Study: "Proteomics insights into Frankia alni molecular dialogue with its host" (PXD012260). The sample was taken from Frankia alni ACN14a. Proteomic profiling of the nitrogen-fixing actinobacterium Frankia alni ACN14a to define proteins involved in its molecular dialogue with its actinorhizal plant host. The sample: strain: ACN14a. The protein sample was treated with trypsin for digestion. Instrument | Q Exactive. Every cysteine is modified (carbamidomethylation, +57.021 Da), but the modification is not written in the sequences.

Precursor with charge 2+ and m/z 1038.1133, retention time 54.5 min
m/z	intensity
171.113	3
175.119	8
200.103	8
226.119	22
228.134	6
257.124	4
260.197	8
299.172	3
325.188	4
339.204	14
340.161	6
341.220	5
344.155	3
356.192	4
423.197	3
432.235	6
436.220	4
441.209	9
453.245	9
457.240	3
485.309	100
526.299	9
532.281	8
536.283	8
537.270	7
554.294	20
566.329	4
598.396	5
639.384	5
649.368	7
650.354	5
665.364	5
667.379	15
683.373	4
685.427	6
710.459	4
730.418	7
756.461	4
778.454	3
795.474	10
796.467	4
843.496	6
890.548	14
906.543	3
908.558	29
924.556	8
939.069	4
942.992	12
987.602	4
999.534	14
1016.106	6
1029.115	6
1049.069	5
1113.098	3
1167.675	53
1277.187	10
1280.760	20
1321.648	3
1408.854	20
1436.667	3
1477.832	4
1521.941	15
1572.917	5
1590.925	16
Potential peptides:
1) TPGANIIKLPNISASIPQLK: 99%
Modifications: none
Formula: C94H163N25O27
Calculated monoisotopic mass: 2074.2150 Da
Matched intensity: 80%
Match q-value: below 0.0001
Order taken from the database: G3-N5, P10-I12, P17-Q18, L19-K20
Ions assigned:
260.20 → y2
485.31 → y4
598.40 → y5
685.43 → y6
756.46 → y7
843.50 → y8
1167.68 → y11
1280.76 → y12
1408.85 → y13
1521.94 → y14
939.07 → y18^2+
987.60 → y19^2+
441.21 → b5
554.29 → b6
667.38 → b7
795.47 → b8
908.56 → b9
1477.83 → b15
1590.93 → b16
423.20 → b5-H2O
536.28 → b6-H2O
537.27 → b6-NH3
649.37 → b7-H2O
650.35 → b7-NH3
778.45 → b8-NH3
890.55 → b9-H2O
730.42 → b15-H2O^2+
1572.92 → b16-H2O
171.11 → a2
228.13 → a3
526.30 → a6
639.38 → a7
1029.12 → p-H2O^2+
226.12 → int(PQ)
299.17 → int(ANI)
325.19 → int(LPN)
339.20 → int(IPQ)
340.16 → int(PGAN)
341.22 → int(NII)
356.19 → int(GANI)
453.25 → int(PGANI)
566.33 → int(PGANII)